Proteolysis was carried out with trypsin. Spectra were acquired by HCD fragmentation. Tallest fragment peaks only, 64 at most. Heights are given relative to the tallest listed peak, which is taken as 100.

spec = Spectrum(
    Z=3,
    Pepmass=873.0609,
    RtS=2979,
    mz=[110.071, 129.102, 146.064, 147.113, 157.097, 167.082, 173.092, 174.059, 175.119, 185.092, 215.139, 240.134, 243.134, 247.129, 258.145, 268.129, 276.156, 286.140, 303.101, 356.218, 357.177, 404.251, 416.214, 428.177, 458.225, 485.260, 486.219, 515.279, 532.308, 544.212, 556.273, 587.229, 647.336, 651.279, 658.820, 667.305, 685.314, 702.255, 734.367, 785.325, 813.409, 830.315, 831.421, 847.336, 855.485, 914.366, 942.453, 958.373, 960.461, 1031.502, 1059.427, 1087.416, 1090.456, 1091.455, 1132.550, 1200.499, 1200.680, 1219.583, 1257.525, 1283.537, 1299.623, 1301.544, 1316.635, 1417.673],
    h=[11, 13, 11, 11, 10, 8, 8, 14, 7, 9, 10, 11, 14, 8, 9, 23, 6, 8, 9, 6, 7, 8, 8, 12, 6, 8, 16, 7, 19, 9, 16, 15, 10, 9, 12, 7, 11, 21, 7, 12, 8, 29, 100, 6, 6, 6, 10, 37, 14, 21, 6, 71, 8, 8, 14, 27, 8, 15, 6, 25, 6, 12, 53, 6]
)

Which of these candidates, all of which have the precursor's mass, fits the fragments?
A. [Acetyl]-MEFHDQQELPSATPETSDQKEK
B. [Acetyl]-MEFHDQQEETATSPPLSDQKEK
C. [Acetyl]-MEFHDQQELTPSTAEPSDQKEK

C.

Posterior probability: 99%
What each peak is: y1 = 147.113; y2 = 276.156; y3 = 404.251; y4 = 532.308; y5 = 647.336; y6 = 734.367; y7 = 831.421; y7++ = 416.214; y8 = 960.461; y9 = 1031.502; y10 = 1132.550; y11 = 1219.583; y12 = 1316.635; y12++ = 658.820; y13 = 1417.673; b1 = 174.059; b2 = 303.101; b4 = 587.229; b5 = 702.255; b6 = 830.315; b7 = 958.373; b8 = 1087.416; b8++ = 544.212; b9 = 1200.499; b10 = 1301.544; b10++ = 651.279; y1-H2O = 129.102; y2-H2O = 258.145; y4-NH3 = 515.279; y7-H2O = 813.409; y8-H2O = 942.453; b10-H2O = 1283.537; b13-NH3++ = 785.325; a1 = 146.064; a8 = 1059.427; internal PS-CO = 157.097; internal PS-H2O = 167.082; internal TA = 173.092; internal PS = 185.092; internal LT = 215.139; internal EL = 243.134; internal TPS-H2O = 268.129; internal TPS = 286.140; internal PSTA = 357.177; internal PSDQ = 428.177; internal PSTAE = 486.219; internal PSDQK = 556.273; internal PSDQKE = 685.314; immonium H = 110.071